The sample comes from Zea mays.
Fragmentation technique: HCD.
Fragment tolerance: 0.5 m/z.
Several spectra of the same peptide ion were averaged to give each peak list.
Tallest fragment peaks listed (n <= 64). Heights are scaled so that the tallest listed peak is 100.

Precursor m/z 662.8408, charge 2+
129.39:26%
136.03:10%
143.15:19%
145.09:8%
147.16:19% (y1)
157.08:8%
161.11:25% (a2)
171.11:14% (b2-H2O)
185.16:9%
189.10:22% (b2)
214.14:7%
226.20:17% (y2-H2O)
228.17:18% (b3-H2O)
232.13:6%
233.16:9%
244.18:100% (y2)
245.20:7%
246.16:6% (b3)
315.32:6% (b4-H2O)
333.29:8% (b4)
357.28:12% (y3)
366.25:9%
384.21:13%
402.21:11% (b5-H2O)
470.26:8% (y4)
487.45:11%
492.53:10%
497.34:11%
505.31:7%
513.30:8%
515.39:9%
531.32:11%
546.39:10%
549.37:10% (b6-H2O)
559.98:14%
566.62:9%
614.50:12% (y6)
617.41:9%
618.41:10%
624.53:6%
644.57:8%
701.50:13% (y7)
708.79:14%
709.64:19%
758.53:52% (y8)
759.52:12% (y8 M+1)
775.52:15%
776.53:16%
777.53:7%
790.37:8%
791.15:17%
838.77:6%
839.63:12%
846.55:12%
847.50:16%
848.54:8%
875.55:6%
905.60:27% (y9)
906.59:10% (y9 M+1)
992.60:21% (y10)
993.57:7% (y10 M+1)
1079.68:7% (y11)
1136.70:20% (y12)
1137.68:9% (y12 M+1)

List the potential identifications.
* TSGSSFGSGSLIPK (prob. 99%)